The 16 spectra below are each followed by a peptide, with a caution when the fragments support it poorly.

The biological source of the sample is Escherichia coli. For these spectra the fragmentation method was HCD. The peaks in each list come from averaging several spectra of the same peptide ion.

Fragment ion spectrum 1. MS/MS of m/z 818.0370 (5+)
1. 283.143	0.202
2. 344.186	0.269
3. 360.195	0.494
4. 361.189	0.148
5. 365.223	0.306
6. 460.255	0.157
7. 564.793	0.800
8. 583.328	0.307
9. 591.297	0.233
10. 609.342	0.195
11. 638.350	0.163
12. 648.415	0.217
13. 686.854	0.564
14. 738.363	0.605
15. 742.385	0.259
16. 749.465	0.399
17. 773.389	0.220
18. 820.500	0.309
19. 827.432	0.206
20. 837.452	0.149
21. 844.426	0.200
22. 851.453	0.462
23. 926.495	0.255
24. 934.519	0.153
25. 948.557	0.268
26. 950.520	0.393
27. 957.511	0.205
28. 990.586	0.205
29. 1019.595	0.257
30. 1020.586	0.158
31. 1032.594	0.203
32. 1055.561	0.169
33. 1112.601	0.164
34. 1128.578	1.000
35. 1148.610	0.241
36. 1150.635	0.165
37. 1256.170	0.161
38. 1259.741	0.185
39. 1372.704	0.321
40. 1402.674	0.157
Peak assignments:
mz,ion
365.223,y3+ +AFK
648.415,y6+ +GIL
749.465,y7+ +T
820.500,y8+ +A
948.557,y9+ +Q
1019.595,y10+ +A
1150.635,y11+ +M
837.452,b23+++
283.143,b3-H2O+
1020.586,y10+ 13C
Possible sequences:
1. NVSVN[Deamidated]EPFFQGHFPGKPIFPGVLILEAMAQATGILAFK, possible
2. N[Deamidated]VSVNEPFFQGHFPGKPIFPGVLILEAMAQATGILAFK, unlikely
Localization is not certain.

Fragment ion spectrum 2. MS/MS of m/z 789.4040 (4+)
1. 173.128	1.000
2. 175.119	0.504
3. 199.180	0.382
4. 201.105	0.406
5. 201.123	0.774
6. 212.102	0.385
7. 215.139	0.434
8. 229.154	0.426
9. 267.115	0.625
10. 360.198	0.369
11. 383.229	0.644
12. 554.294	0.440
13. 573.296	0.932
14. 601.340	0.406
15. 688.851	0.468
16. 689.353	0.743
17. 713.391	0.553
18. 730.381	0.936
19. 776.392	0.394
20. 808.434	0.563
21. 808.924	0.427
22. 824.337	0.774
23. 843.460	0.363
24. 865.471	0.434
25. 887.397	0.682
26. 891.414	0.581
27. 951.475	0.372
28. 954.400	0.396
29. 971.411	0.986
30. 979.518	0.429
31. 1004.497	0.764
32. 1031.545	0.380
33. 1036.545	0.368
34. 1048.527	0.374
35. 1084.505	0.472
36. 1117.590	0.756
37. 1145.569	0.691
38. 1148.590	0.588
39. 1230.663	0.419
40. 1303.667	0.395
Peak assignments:
mz,ion
951.475,y9+
1048.527,y10+ +P
1145.569,y11+ +P
573.296,y11++
808.924,y15++
865.471,y16++ +L
979.518,y18++ +DL
1230.663,y22++
212.102,b2+ +NP
824.337,b8+
971.411,b9+ +F
1084.505,b10+ +L
229.154,y2-NH3+
954.400,b9-NH3+
Possible sequences:
1. NPPAGEEEFLLDLLTN[Deamidated]RVPPGVDEAAYVK, probable
Calculated monoisotopic mass: 3153.5870 Da | Order not fixed by the main ion series: N1-P2, P3-E7, D12-L13, T15-V18, G21-K29

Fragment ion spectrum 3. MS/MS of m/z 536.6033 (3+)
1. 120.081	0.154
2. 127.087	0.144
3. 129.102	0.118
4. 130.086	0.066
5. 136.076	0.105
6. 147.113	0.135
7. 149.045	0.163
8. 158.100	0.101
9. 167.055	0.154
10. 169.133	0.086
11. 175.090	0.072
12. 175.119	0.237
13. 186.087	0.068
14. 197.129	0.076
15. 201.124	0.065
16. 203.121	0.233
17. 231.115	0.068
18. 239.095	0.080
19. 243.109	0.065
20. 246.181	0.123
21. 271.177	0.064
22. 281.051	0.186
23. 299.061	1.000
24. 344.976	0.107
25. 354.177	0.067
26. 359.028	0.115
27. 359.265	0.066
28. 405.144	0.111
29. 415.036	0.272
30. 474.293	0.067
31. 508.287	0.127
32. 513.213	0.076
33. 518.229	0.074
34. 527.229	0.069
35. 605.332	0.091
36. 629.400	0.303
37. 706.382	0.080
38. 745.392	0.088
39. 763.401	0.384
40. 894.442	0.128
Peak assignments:
mz,ion
147.113,y1+ +K
246.181,y2+ +V
359.265,y3+ +I
474.293,y4+ +D
605.332,y5+ +M
706.382,y6+ +T
763.401,y7+ +G
894.442,y8+ +M
231.115,b2+ +MV
129.102,y1-H2O+
130.086,y1-NH3+
745.392,y7-H2O+
513.213,b6-NH3+
203.121,a2+
186.087,internal GAG
243.109,internal NGA
405.144,internal GTMD
Possible sequences:
1. MVNGAGLAMGTMDIVK, confident
Calculated monoisotopic mass: 1606.7881 Da | Order not fixed by the main ion series: M1-V2, N3-A8

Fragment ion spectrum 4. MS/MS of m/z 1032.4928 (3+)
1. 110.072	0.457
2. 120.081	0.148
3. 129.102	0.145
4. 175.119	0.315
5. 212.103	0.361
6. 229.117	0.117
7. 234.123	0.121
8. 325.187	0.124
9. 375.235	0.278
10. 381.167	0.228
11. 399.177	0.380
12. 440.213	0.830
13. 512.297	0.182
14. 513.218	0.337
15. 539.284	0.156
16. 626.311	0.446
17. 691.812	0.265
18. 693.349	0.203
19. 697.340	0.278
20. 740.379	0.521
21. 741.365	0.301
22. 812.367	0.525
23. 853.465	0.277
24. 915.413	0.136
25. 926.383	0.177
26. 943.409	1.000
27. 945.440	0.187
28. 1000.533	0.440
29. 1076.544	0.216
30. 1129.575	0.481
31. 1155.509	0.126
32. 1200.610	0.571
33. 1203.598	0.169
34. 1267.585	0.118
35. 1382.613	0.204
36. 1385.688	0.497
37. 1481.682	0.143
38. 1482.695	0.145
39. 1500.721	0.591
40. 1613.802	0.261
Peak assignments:
mz,ion
175.119,y1+ +R
375.235,y3+ +SL
512.297,y4+ +H
740.379,y6+ +NN
853.465,y7+ +I
1000.533,y8+ +F
1129.575,y9+ +E
1200.610,y10+ +A
1385.688,y12+ +GQ
693.349,y12++
1500.721,y13+ +D
1613.802,y14+ +I
399.177,b3+ +NFH
513.218,b4+ +N
626.311,b5+ +L
697.340,b6+ +A
812.367,b7+ +D
943.409,b8+ +M
381.167,b3-H2O+
926.383,b8-NH3+
234.123,a2+
915.413,a8+
229.117,internal N[Deamidated]I
110.072,imm. H
120.081,imm. F
Possible sequences:
1. NFHNLADMPN[Deamidated]IDVIDGQAEFINNHSLR, confident
Calculated monoisotopic mass: 3094.4567 Da | Order not fixed by the main ion series: N1-H3, P9-V13, G16-Q17, S25-L26

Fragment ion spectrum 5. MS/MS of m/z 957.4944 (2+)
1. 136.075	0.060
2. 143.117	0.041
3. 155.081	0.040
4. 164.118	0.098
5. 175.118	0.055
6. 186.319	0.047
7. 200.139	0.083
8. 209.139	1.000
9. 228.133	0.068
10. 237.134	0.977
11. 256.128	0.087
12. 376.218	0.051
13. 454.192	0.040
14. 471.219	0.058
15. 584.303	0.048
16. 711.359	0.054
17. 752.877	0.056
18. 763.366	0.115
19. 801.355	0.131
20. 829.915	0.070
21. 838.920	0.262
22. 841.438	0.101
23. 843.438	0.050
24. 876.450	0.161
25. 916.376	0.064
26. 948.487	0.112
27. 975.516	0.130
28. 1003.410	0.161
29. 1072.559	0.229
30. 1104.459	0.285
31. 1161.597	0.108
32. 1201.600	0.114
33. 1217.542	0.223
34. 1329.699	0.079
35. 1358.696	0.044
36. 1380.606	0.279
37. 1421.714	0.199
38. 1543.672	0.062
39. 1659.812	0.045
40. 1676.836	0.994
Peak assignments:
mz,ion
376.218,y4+
975.516,y10+
1072.559,y11+ +P
1201.600,y12+ +E
1329.699,y13+ +K
843.438,y17++
200.139,y2-H2O+
454.192,b5-H2O+
948.487,p-H2O++
Possible sequences:
1. N[Deamidated]IGDALKEPAQSLAESAAK, probable
Calculated monoisotopic mass: 1912.9742 Da | Order not fixed by the main ion series: N1-I2, G3-L6, A10-E15, S16-K19

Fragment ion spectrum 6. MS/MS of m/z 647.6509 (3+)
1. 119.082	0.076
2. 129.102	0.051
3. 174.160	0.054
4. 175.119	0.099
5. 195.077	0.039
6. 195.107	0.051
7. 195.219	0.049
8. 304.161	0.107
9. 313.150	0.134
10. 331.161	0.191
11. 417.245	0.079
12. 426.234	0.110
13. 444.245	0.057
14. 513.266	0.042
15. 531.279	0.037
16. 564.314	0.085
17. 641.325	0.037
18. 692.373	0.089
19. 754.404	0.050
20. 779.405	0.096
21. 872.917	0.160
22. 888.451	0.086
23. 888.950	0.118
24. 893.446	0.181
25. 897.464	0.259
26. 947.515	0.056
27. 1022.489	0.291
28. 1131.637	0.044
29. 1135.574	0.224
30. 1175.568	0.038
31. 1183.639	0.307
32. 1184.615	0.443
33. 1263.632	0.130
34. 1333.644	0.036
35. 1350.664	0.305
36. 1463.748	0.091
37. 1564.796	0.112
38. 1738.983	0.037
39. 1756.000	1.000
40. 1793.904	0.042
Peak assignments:
mz,ion
175.119,y1+ +R
304.161,y2+ +E
417.245,y3+ +I
564.314,y4+ +F
692.373,y6+ +GA
779.405,y7+ +S
893.446,y8+ +N
1022.489,y9+ +E
1135.574,y10+ +L
1263.632,y11+ +Q
1350.664,y12+ +S
1463.748,y13+ +L
1564.796,y14+ +T
1793.904,y16+ +TQ
1333.644,y12-NH3+
888.451,y16-H2O++
313.150,b3-CH4SO+
331.161,internal TQT
444.245,internal TQTL
888.950,y16-H2O++ 13C
Possible sequences:
1. M[Oxidation]TQTLSQLENSGAFIER, confident
Calculated monoisotopic mass: 1939.9309 Da | Order not fixed by the main ion series: T2-Q3, G12-A13

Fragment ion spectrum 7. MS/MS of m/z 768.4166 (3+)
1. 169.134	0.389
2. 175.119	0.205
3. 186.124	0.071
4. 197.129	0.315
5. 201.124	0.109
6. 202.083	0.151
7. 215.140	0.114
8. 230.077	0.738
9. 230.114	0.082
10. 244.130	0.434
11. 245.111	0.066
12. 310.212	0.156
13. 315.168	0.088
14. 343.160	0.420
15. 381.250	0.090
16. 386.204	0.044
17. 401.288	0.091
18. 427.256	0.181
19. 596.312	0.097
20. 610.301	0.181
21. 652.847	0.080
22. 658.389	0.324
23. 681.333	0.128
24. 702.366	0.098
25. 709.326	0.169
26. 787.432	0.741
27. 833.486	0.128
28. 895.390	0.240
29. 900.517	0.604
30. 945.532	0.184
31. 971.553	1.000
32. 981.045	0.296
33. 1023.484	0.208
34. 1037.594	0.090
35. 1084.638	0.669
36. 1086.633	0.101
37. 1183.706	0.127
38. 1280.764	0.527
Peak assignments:
mz,ion
175.119,y1+ +R
401.288,y3+ +IL
658.389,y5+ +QE
787.432,y6+ +E
900.517,y7+ +I
971.553,y8+ +A
1084.638,y9+ +L
1183.706,y10+ +V
1280.764,y11+ +P
833.486,y15++
945.532,y17++ +SH
981.045,y18++ +A
1037.594,y19++ +I
230.077,b2+ +ND
343.160,b3+ +I
709.326,b7+
895.390,b9+ +GE
1023.484,b10+ +K
702.366,b14++
202.083,a2+
315.168,a3+
681.333,a7+
169.134,internal PV-CO
197.129,internal PV
310.212,internal PVL
381.250,internal PVLA
386.204,internal AGEK
427.256,internal LAIE
Possible sequences:
1. NDIASHAGEKPVLAIEQEILR, confident
Calculated monoisotopic mass: 2302.2281 Da | Order not fixed by the main ion series: N1-D2, S5-H6, G8-E9, Q17-E18

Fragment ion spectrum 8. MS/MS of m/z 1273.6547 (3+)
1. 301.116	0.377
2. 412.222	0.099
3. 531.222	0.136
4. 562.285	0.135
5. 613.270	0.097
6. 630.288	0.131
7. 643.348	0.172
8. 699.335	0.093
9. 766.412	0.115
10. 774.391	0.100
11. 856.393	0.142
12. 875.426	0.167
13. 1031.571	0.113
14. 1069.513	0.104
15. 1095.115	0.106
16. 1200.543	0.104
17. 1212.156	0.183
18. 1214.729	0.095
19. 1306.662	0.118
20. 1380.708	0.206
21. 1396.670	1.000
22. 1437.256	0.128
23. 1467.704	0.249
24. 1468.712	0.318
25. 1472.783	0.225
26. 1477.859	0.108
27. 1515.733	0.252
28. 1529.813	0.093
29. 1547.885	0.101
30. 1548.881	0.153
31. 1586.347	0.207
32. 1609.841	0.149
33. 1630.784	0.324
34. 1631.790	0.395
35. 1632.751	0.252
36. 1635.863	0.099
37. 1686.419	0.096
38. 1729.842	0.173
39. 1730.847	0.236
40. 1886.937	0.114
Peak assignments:
mz,ion
562.285,y6+
856.393,y8+ +MY
1069.513,y10+ +NV
1200.543,y11+ +M
1396.670,y13+ +PV
1467.704,y14+ +A
1630.784,y15+ +Y
1729.842,y16+ +V
1586.347,y30++
1635.863,y31++ +V
1686.419,y32++ +T
301.116,b3+ +NGE
1095.115,b21++
1212.156,b23++ +YA
531.222,b5-H2O+
630.288,b6-H2O+
1468.712,y14+ 13C
1631.790,y15+ 13C
1730.847,y16+ 13C
Possible sequences:
1. NGEFTVN[Deamidated]IALIDHGKPILGVVYAPVMNVMYSAAEGK, probable
Calculated monoisotopic mass: 3817.9423 Da | Order not fixed by the main ion series: N1-E3, N7-V20, P24-V25, N27-V28, M29-Y30, S31-K36

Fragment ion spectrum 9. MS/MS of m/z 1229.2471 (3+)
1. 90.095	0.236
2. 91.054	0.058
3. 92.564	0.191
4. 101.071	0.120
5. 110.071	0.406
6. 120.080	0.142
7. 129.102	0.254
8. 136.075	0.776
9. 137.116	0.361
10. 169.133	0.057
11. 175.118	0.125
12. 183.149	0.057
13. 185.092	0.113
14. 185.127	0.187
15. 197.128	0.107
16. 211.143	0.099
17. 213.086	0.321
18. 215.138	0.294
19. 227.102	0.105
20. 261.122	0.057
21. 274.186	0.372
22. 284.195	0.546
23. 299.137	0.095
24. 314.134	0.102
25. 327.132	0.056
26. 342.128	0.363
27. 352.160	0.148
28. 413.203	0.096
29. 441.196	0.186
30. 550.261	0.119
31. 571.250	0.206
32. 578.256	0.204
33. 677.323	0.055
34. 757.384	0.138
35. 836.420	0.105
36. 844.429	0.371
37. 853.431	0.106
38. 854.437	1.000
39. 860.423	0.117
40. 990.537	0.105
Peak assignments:
mz,ion
175.118,y1+ +R
274.186,y2+ +V
213.086,b2+ +PD
342.128,b3+ +E
441.196,b4+ +V
578.256,b5+ +H
677.323,b6+ +V
185.092,a2+
314.134,a3+
413.203,a4+
550.261,a5+
352.160,internal HVD
101.071,imm. Q
110.071,imm. H
120.080,imm. F
136.075,imm. Y
Possible sequences:
1. PDEVHVDPYLCTYYYEINN[Deamidated]QKPPFN[Deamidated]DVRVR, unlikely
2. PDEVHVDPYLCTYYYEIN[Deamidated]N[Deamidated]QKPPFNDVRVR, unlikely
3. PDEVHVDPYLCTYYYEIN[Deamidated]NQKPPFN[Deamidated]DVRVR, unlikely
Localization is not certain.

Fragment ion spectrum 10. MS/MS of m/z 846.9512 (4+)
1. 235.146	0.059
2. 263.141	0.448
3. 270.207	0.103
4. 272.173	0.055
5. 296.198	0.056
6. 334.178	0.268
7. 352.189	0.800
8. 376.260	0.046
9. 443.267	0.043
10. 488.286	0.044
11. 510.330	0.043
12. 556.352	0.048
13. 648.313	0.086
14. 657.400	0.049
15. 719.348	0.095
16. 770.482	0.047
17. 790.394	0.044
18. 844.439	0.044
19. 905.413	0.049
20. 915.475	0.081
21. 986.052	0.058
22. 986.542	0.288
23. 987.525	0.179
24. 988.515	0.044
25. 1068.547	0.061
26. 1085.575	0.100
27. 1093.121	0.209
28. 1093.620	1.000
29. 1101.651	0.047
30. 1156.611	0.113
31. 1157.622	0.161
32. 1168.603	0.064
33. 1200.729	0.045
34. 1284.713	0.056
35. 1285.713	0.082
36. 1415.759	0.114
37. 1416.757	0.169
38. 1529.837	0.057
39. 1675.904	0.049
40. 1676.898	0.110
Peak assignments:
mz,ion
488.286,y4+
648.313,y5+ +C[Carbamidomethyl]
719.348,y6+ +A
790.394,y7+ +A
905.413,y8+ +D
1068.547,y19++
1168.603,y21++ +SL
Possible sequences:
1. N[Deamidated]IANPIAQILSLALLLRYSLDADDAAC[Carbamidomethyl]AIER, unlikely
2. NIAN[Deamidated]PIAQILSLALLLRYSLDADDAAC[Carbamidomethyl]AIER, unlikely
Localization is not certain.

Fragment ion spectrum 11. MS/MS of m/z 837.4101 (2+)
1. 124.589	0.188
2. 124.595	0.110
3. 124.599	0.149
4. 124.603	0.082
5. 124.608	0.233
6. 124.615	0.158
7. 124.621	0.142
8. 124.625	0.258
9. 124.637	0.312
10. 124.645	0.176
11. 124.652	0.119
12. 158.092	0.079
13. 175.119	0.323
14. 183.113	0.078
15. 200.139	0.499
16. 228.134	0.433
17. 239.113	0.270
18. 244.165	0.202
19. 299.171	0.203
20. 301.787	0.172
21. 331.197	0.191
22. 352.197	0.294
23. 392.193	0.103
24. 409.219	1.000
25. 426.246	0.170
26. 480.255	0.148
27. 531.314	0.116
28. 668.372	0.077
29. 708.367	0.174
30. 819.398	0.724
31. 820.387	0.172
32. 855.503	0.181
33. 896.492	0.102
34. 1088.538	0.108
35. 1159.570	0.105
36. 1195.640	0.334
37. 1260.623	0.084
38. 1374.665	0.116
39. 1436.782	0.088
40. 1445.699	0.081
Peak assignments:
mz,ion
244.165,y2+ +PK
331.197,y3+ +S
531.314,y5+ +SI
668.372,y6+ +H
480.255,y8++ +QY
1088.538,y9+ +E
1159.570,y10+ +A
1260.623,y11+ +T
228.134,b2+ +NL
299.171,b3+ +A
200.139,a2+
Possible sequences:
1. NLAN[Deamidated]TAEQYHSISPK, confident
Calculated monoisotopic mass: 1672.8057 Da | Order not fixed by the main ion series: N1-L2, Q8-Y9, S11-I12, P14-K15

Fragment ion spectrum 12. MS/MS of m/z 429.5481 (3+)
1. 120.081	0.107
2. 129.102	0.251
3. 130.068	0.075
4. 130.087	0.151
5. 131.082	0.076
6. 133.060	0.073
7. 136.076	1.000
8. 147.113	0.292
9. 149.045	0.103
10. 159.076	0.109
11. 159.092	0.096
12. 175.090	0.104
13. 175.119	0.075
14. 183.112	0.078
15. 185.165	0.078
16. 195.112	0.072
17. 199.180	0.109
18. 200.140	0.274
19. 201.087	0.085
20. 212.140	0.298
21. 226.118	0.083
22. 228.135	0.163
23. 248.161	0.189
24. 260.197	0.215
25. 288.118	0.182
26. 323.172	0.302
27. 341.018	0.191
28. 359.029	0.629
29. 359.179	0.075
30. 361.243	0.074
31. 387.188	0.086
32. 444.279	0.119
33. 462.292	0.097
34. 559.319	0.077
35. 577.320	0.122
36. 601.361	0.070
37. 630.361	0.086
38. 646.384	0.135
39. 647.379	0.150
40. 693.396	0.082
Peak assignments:
mz,ion
147.113,y1+ +K
248.161,y2+ +T
361.243,y3+ +L
462.292,y4+ +T
577.320,y5+ +D
228.135,b2+ +NL
359.179,b3+ +M
129.102,y1-H2O+
130.087,y1-NH3+
444.279,y4-H2O+
200.140,a2+
136.076,imm. Y
Possible sequences:
1. NLMTSYDTLTK, confident
Calculated monoisotopic mass: 1285.6224 Da | Order not fixed by the main ion series: N1-L2, T4-Y6

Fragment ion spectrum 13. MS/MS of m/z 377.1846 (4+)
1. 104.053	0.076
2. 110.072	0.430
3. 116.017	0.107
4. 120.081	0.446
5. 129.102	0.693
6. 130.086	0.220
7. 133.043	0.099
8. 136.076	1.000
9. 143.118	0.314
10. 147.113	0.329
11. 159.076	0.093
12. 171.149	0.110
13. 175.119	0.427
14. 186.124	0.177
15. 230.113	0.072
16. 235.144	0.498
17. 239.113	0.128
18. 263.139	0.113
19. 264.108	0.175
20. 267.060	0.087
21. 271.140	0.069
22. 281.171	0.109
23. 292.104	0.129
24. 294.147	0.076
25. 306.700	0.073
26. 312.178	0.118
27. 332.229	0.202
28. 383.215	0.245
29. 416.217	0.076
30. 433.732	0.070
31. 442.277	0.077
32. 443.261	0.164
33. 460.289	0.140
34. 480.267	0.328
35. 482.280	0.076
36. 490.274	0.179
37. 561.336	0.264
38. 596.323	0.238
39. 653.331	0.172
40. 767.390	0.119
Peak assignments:
mz,ion
147.113,y1+ +K
332.229,y3+ +GK
460.289,y4+ +Q
561.336,y5+ +T
281.171,y5++
129.102,y1-H2O+
130.086,y1-NH3+
442.277,y4-H2O+
443.261,y4-NH3+
110.072,imm. H
120.081,imm. F
133.043,imm. C(cam)
Possible sequences:
1. NDATHFC[Carbamidomethyl]VTQGKK, probable
Calculated monoisotopic mass: 1504.7093 Da | Order not fixed by the main ion series: N1-V8, G11-K12

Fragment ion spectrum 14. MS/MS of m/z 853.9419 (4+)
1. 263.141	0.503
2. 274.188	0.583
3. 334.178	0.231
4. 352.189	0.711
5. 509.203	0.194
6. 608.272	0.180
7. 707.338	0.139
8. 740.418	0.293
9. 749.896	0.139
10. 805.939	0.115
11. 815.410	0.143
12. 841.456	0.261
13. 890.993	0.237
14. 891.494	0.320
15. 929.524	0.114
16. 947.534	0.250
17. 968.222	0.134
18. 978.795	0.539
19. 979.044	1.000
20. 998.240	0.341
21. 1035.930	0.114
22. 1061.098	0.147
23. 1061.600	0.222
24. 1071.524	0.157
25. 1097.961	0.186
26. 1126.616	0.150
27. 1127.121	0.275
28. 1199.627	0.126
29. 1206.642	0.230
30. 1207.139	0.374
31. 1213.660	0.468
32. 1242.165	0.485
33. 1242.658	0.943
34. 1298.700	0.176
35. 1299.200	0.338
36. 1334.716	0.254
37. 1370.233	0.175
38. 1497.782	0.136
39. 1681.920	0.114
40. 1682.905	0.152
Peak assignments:
mz,ion
509.203,y4+
608.272,y5+ +V
707.338,y6+ +V
749.896,y13++
1682.905,y15+ +AL
891.494,y16++ +V
815.410,b10+
Possible sequences:
1. MVVSGAGAAAIAC[Carbamidomethyl]MN[Deamidated]LLVALGLQKHN[Deamidated]IVVC[Carbamidomethyl]DSK, possible
2. MVVSGAGAAAIAC[Carbamidomethyl]MN[Deamidated]LLVALGLQ[Deamidated]KHNIVVC[Carbamidomethyl]DSK, unlikely
Localization is not certain.

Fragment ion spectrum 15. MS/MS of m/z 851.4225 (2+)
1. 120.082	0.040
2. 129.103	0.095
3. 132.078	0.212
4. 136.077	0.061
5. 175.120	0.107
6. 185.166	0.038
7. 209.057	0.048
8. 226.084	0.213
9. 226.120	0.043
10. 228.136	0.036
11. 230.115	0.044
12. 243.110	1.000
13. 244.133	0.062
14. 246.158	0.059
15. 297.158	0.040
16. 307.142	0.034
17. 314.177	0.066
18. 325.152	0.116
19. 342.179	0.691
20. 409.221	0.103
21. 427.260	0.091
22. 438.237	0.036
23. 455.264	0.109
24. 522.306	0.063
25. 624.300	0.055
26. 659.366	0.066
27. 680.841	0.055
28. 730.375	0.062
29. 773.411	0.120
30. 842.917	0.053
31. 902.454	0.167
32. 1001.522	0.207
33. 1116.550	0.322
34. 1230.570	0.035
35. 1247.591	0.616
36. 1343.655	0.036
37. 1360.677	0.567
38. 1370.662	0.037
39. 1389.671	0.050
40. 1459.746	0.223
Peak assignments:
mz,ion
175.120,y1+ +R
246.158,y2+ +A
409.221,y3+ +Y
522.306,y4+ +L
659.366,y5+ +H
773.411,y6+ +N
902.454,y7+ +E
1001.522,y8+ +V
1116.550,y9+ +D
1247.591,y10+ +M
624.300,y10++
1360.677,y11+ +I
680.841,y11++
1459.746,y12+ +V
730.375,y12++
243.110,b2+ +NQ
342.179,b3+ +V
455.264,b4+ +I
1230.570,y10-NH3+
1343.655,y11-NH3+
226.084,b2-NH3+
325.152,b3-NH3+
438.237,b4-NH3+
842.917,p-NH3++
228.136,internal QV
136.077,imm. Y
Possible sequences:
1. NQVIMDVENHLYAR, confident
Calculated monoisotopic mass: 1700.8304 Da | Order not fixed by the main ion series: N1-Q2

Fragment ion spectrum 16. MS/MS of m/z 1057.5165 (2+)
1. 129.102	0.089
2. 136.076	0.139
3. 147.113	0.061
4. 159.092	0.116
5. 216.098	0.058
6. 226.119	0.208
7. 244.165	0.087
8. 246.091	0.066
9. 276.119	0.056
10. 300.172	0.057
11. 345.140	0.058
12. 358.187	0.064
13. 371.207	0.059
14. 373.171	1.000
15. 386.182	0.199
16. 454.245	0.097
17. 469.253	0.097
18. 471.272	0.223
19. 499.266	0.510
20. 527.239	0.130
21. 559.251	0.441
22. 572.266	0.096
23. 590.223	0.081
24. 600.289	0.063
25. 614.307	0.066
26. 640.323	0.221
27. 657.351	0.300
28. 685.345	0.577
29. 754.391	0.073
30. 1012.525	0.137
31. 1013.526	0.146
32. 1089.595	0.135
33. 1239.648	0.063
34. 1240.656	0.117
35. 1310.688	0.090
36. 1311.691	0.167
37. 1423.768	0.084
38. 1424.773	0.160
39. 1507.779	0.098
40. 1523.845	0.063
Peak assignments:
mz,ion
147.113,y1+ +K
469.253,y4+ +GHQ
600.289,y5+ +M
1012.525,y9+
1240.656,y11+ +N[Deamidated]I
1311.691,y12+ +A
1424.773,y13+ +L
1523.845,y14+ +V
246.091,b2+ +MN
129.102,y1-H2O+
1013.526,y9+ 13C
Possible sequences:
1. MNTN[Deamidated]EVLAN[Deamidated]IGLELMGHQK, likely
2. MN[Deamidated]TNEVLAN[Deamidated]IGLELMGHQK, unlikely
Localization is not certain.